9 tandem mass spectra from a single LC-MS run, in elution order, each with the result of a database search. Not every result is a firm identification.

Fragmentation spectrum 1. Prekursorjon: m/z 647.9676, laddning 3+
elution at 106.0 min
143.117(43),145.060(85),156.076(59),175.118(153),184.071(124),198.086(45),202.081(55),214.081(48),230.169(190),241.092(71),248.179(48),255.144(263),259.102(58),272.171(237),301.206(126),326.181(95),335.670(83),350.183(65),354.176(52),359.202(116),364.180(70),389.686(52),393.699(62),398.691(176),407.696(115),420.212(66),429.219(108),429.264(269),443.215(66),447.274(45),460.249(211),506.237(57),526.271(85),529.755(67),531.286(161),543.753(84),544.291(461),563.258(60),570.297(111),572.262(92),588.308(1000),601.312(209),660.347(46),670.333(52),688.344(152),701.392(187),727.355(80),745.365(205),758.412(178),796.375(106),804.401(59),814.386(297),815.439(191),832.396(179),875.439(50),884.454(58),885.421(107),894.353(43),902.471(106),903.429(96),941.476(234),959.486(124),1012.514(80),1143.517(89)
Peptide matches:
- [TMT6plex]-AQN[Deamidated]GS[Phospho]GSAGSGGLGATSPR (0.90)
Calculated monoisotopic mass: 1940.8792 Da | Share of listed intensity explained: 68% | Backbone bonds with an ion: 15 of 18 | Measured neutral mass: 1940.881 Da
Explained peaks: 175.118 y1, 272.171 y2, 359.202 y3, 460.249 y4, 531.286 y5, 588.308 y6, 701.392 y7, 758.412 y8, 815.439 y9, 902.471 y10, 959.486 y11, 301.206 b1, 429.264 b2, 544.291 b3, 601.312 b4, 255.144 y2-NH3, 570.297 y6-H2O, 884.454 y10-H2O, 941.476 y11-H2O, 1012.514 y12-H2O, 670.333 b5-H3PO4, 727.355 b6-H3PO4, 814.386 b7-H3PO4, 894.353 b7-H2O, 885.421 b8-H3PO4, 1143.517 b12-H3PO4, 145.060 internal GS, 184.071 internal GSG-H2O, 202.081 internal GSG, 259.102 internal GSGG, 230.169 intact tag

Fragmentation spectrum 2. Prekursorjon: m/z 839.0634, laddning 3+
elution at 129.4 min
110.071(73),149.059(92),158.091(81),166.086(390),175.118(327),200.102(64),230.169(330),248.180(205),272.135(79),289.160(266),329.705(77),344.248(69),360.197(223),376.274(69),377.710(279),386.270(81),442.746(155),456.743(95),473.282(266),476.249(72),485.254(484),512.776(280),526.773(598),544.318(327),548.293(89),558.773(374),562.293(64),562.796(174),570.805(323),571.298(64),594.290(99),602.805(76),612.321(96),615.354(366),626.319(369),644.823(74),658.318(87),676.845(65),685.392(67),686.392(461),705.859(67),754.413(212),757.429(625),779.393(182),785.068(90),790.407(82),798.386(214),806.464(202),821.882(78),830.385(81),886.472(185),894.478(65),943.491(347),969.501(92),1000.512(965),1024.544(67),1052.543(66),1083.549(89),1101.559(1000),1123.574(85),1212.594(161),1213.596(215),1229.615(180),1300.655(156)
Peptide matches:
- [TMT6plex]-RAGGGGS[Phospho]GTGM[Oxidation]AQTGGEAAAALAGGR with an M+1 precursor (0.95)
Calculated monoisotopic mass: 2513.1645 Da | Share of listed intensity explained: 65% | Backbone bonds with an ion: 16 of 25 | Measured neutral mass: 2514.168 Da (M+1 peak)
Explained peaks: 175.118 y1, 289.160 y3, 360.197 y4, 473.282 y5, 544.318 y6, 615.354 y7, 686.392 y8, 757.429 y9, 886.472 y10, 943.491 y11, 1000.512 y12, 1101.559 y13, 1229.615 y14, 1300.655 y15, 386.270 b1, 685.392 b6, 158.091 y1-NH3, 272.135 y3-NH3, 1083.549 y13-H2O, 1212.594 y14-NH3, 754.413 b7-H3PO4, 377.710 b7-H3PO4++, 456.743 b9-H3PO4++, 969.501 b10-H3PO4, 485.254 b10-H3PO4++, 558.773 b11-H3PO4++, 594.290 b12-H3PO4++, 658.318 b13-H3PO4++, 830.385 b17-H3PO4++, 200.102 internal AQ, 230.169 intact tag, 1213.596 y14-NH3 iso1

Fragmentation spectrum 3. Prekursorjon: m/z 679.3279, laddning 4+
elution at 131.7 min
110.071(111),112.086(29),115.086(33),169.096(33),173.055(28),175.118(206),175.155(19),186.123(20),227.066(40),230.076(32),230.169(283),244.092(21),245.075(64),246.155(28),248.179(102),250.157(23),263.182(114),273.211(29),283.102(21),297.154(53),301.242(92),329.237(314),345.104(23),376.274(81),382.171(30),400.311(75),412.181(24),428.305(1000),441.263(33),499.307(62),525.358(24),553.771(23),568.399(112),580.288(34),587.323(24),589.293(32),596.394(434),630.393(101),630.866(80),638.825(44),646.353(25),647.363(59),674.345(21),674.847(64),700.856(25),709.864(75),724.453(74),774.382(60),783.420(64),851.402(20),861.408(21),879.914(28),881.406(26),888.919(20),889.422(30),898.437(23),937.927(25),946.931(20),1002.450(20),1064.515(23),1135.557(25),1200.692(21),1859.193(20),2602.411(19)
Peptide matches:
- [TMT6plex]-VVPAQDGGDEAAVAAHDAGSS[Phospho]PARR with an M+1 precursor (0.85)
- [TMT6plex]-VVPAQDGGDEAAVAAHDAGS[Phospho]SPARR with an M+1 precursor (0.15)
The site of the modification is ambiguous.
Calculated monoisotopic mass: 2712.2820 Da | Share of listed intensity explained: 76% | Backbone bonds with an ion: 7 of 24 | Measured neutral mass: 2713.282 Da (M+1 peak)
Explained peaks under the best match: 175.118 y1, 499.307 y4, 250.157 y4++, 329.237 b1, 428.305 b2, 525.358 b3, 596.394 b4, 724.453 b5, 783.420 y8-H3PO4, 898.437 y9-H3PO4, 553.771 y11-H3PO4++, 589.293 y12-H3PO4++, 638.825 y13-H3PO4++, 674.345 y14-H3PO4++, 709.864 y15-H3PO4++, 774.382 y16-H3PO4++, 888.919 y19-H3PO4++, 301.242 a1, 400.311 a2, 568.399 a4, 169.096 internal PA, 173.055 internal DG, 227.066 internal DE-H2O, 230.076 internal DGG, 244.092 internal QD, 245.075 internal DE, 297.154 internal PAQ, 345.104 internal DGGD, 412.181 internal PAQD, 110.071 imm H, 112.086 imm R-NH3, 230.169 intact tag, 674.847 y14-H3PO4++ iso1, 889.422 y19-H3PO4++ iso1

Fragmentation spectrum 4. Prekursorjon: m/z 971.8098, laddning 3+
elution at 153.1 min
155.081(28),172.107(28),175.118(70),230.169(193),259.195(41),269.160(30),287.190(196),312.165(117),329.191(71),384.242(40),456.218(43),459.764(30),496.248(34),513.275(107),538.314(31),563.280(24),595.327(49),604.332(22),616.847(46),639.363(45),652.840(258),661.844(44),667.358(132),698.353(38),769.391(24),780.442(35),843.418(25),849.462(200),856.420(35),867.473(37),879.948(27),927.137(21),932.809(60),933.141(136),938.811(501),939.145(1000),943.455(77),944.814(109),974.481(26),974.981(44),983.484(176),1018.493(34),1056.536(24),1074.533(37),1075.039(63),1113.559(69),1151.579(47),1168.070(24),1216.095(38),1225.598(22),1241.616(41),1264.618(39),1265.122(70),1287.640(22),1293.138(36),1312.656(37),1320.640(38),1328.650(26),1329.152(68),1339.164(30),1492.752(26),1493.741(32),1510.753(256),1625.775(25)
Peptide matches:
- [TMT6plex]-GPPGELS[Phospho]PSRDPTAQGLSSAGQPSPGR with an M+1 precursor (0.80)
- [TMT6plex]-GPPGELSPS[Phospho]RDPTAQGLSSAGQPSPGR with an M+1 precursor (0.20)
The site of the modification is ambiguous.
Measured neutral mass: 2912.408 Da (M+1 peak)
Explained peaks under the best match: 175.118 y1, 329.191 y3, 513.275 y5, 698.353 y7, 769.391 y8, 856.420 y9, 943.455 y10, 1056.536 y11, 1113.559 y12, 1241.616 y13, 1312.656 y14, 1510.753 y16, 1625.775 y17, 983.484 y20++, 287.190 b1, 384.242 b2, 538.314 b4, 667.358 b5, 780.442 b6, 312.165 y3-NH3, 496.248 y5-NH3, 1492.752 y16-H2O, 974.481 y20-H2O++, 974.981 y20-NH3++, 1074.533 y22-H3PO4++, 1216.095 y25-H3PO4++, 1264.618 y26-H3PO4++, 849.462 b7-H3PO4, 595.327 b10-H3PO4++, 652.840 b11-H3PO4++, 879.948 b16-H3PO4++, 1151.579 b22-H3PO4++, 259.195 a1, 639.363 a5, 938.811 prec-H3PO4+++, 155.081 internal PG, 456.218 internal PSRD, 230.169 intact tag, 939.145 prec-H3PO4+++ iso1, 1075.039 y22-H3PO4++ iso1, 1265.122 y26-H3PO4++ iso1

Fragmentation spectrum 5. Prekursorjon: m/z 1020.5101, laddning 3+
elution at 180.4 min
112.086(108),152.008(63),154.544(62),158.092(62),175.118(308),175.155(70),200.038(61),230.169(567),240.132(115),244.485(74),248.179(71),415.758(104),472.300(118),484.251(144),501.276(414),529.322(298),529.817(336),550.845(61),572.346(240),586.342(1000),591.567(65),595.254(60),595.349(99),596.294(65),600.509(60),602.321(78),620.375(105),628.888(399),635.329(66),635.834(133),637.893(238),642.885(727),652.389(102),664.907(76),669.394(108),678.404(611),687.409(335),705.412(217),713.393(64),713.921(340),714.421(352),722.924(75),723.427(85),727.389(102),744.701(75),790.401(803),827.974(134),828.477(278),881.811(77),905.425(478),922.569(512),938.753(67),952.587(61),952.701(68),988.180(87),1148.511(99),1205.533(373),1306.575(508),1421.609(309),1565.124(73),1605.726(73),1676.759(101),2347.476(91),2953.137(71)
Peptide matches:
- [TMT6plex]-S[Phospho]SK[TMT6plex]SLNNLAALDTGGADDSTTPTQR with an M+1 precursor (0.65)
- [TMT6plex]-SS[Phospho]K[TMT6plex]SLNNLAALDTGGADDSTTPTQR with an M+1 precursor (0.15)
- [TMT6plex]-SSK[TMT6plex]S[Phospho]LNNLAALDTGGADDSTTPTQR with an M+1 precursor (0.15)
The site of the modification is ambiguous.
Measured neutral mass: 3058.508 Da (M+1 peak)
Explained peaks under the best match: 175.118 y1, 501.276 y4, 602.321 y5, 790.401 y7, 905.425 y8, 1148.511 y11, 1205.533 y12, 1306.575 y13, 1421.609 y14, 1605.726 y16, 1676.759 y17, 635.329 b7++, 727.389 b9++, 158.092 y1-NH3, 484.251 y4-NH3, 415.758 b4-H3PO4++, 472.300 b5-H3PO4++, 529.322 b6-H3PO4++, 586.342 b7-H3PO4++, 642.885 b8-H3PO4++, 678.404 b9-H3PO4++, 713.921 b10-H3PO4++, 827.974 b12-H3PO4++, 112.086 imm R-NH3, 230.169 intact tag, 635.834 b7++ iso1, 714.421 b10-H3PO4++ iso1, 828.477 b12-H3PO4++ iso1

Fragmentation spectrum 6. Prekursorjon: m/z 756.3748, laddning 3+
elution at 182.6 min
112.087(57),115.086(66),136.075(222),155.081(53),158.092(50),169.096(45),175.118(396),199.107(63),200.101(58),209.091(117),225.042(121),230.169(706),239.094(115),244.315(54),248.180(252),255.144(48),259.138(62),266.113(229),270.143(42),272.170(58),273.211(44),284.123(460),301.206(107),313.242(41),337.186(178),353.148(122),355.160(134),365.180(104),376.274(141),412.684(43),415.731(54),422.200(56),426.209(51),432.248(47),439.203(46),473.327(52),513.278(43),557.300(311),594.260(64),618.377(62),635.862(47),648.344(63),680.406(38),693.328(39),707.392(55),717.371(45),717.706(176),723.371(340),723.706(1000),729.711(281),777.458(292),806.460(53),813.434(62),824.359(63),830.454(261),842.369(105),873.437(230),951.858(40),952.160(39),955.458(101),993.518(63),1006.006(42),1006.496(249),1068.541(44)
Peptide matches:
- [TMT6plex]-AMC[Carbamidomethyl]YSLLARPVSS[Phospho]SSATR with an M+1 precursor (0.25)
- [TMT6plex]-AMC[Carbamidomethyl]YSLLARPVS[Phospho]SSSATR with an M+1 precursor (0.20)
- [TMT6plex]-AMC[Carbamidomethyl]YSLLARPVSSS[Phospho]SATR with an M+1 precursor (0.20)
- [TMT6plex]-AMC[Carbamidomethyl]YSLLARPVSSSS[Phospho]ATR with an M+1 precursor (0.15)
The site of the modification is ambiguous.
Measured neutral mass: 2266.103 Da (M+1 peak)
Explained peaks under the best match: 175.118 y1, 301.206 b1, 432.248 b2, 842.369 b5, 955.458 b6, 1068.541 b7, 648.344 b9++, 158.092 y1-NH3, 259.138 y2-NH3, 707.392 y14-H3PO4++, 824.359 b5-H2O, 273.211 a1, 723.371 prec-H3PO4+++, 112.087 imm R-NH3, 136.075 imm Y, 230.169 intact tag, 723.706 prec-H3PO4+++ iso1

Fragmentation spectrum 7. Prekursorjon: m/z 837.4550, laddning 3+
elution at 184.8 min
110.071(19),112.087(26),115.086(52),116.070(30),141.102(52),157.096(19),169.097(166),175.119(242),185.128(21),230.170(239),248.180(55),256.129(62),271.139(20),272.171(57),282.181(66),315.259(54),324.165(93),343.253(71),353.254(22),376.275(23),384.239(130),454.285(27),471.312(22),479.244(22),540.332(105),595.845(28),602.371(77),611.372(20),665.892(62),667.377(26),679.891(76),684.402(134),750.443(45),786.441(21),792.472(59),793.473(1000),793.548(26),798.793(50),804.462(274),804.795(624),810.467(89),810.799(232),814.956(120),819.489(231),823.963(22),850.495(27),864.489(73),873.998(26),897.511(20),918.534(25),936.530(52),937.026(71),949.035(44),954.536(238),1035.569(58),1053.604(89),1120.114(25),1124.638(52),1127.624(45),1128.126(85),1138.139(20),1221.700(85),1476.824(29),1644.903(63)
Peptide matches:
- [TMT6plex]-IQS[Phospho]ARPAPASPAVGGGVPALVER with an M+1 precursor (0.99)
Calculated monoisotopic mass: 2508.3417 Da | Share of listed intensity explained: 52% | Backbone bonds with an ion: 12 of 22 | Measured neutral mass: 2509.343 Da (M+1 peak)
Explained peaks: 175.119 y1, 684.402 y6, 897.511 y9, 954.536 y10, 1053.604 y11, 1124.638 y12, 1221.700 y13, 1476.824 y16, 1644.903 y18, 936.530 y20++, 343.253 b1, 471.312 b2, 667.377 y6-NH3, 454.285 b2-NH3, 540.332 b3-H3PO4, 611.372 b4-H3PO4, 384.239 b5-H3PO4++, 595.845 b10-H3PO4++, 679.891 b12-H3PO4++, 786.441 b15-H3PO4++, 814.956 b16-H3PO4++, 864.489 b17-H3PO4++, 315.259 a1, 804.462 prec-H3PO4+++, 256.129 internal PAS, 271.139 internal VGGG, 282.181 internal PAL, 112.087 imm R-NH3, 230.170 intact tag, 804.795 prec-H3PO4+++ iso1, 937.026 y20++ iso1

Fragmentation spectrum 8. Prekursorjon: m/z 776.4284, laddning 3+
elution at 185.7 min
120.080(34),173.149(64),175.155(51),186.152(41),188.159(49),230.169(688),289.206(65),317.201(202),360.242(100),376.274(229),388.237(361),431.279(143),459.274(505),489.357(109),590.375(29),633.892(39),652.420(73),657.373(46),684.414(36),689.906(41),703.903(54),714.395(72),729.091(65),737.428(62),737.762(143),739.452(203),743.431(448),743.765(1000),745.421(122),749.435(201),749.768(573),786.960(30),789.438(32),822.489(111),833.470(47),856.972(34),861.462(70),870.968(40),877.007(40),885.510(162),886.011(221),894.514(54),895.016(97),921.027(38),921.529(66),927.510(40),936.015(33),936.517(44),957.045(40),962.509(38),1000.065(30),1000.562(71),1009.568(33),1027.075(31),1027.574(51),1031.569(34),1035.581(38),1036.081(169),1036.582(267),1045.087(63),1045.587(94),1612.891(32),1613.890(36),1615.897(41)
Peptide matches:
- [TMT6plex]-SAAPTGFTSK[TMT6plex]T[Phospho]SYLK[TMT6plex] with an M+1 precursor (0.98)
Calculated monoisotopic mass: 2325.2590 Da | Share of listed intensity explained: 66% | Backbone bonds with an ion: 12 of 14 | Measured neutral mass: 2326.263 Da (M+1 peak)
Explained peaks: 376.274 y1, 489.357 y2, 652.420 y3, 739.452 y4, 317.201 b1, 388.237 b2, 459.274 b3, 657.373 b5, 714.395 b6, 861.462 b7, 962.509 b8, 703.903 b10++, 822.489 y5-H3PO4, 590.375 y6-H3PO4++, 633.892 y7-H3PO4++, 684.414 y8-H3PO4++, 885.510 y12-H3PO4++, 921.027 y13-H3PO4++, 745.421 b11-H3PO4++, 289.206 a1, 360.242 a2, 431.279 a3, 833.470 a7, 743.431 prec-H3PO4+++, 120.080 imm F, 230.169 intact tag, 743.765 prec-H3PO4+++ iso1, 886.011 y12-H3PO4++ iso1, 921.529 y13-H3PO4++ iso1

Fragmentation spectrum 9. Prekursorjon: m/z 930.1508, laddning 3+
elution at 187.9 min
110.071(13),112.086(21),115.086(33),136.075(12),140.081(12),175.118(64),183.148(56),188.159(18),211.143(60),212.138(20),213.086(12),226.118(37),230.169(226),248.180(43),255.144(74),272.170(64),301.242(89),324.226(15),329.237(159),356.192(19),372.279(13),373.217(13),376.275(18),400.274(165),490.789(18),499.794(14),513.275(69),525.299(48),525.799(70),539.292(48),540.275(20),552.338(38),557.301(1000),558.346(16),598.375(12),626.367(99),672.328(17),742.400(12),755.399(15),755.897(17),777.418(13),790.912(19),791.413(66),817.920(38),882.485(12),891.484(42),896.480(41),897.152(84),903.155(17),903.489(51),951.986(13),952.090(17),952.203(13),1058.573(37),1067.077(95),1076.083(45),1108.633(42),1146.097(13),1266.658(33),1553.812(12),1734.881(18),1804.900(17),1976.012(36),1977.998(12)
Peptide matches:
- [TMT6plex]-VAPEPTRS[Phospho]AGSGSTAPLLIDPSTPR with an M+2 precursor (0.65)
- [TMT6plex]-VAPEPTRSAGSGS[Phospho]TAPLLIDPSTPR with an M+2 precursor (0.10)
- [TMT6plex]-VAPEPTRSAGSGST[Phospho]APLLIDPSTPR with an M+2 precursor (0.10)
- [TMT6plex]-VAPEPTRSAGS[Phospho]GSTAPLLIDPSTPR with an M+2 precursor (0.10)
The site of the modification is ambiguous.
Measured neutral mass: 2787.431 Da (M+2 peak)
Explained peaks under the best match: 175.118 y1, 272.170 y2, 373.217 y3, 557.301 y5, 672.328 y6, 1108.633 y10, 329.237 b1, 400.274 b2, 626.367 b4, 490.789 b7++, 255.144 y2-NH3, 356.192 y3-NH3, 539.292 y5-H2O, 540.275 y5-NH3, 525.299 b8-H3PO4++, 755.399 b14-H3PO4++, 790.912 b15-H3PO4++, 301.242 a1, 372.279 a2, 598.375 a4, 183.148 internal PL-CO, 211.143 internal PL, 213.086 internal DP, 324.226 internal PLL, 552.338 internal PLLID, 112.086 imm R-NH3, 230.169 intact tag, 525.799 b8-H3PO4++ iso1, 755.897 b14-H3PO4++ iso1, 791.413 b15-H3PO4++ iso1

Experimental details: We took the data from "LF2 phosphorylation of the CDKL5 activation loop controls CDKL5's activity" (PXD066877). The biological material was derived from Chlamydomonas reinhardtii. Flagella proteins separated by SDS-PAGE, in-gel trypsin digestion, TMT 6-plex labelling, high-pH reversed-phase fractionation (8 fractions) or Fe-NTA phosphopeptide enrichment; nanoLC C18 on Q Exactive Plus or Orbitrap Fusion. Sample details: method: TMT 6-plex, Q Exactive Plus. Protein cleavage by trypsin. Fragmentation | HCD.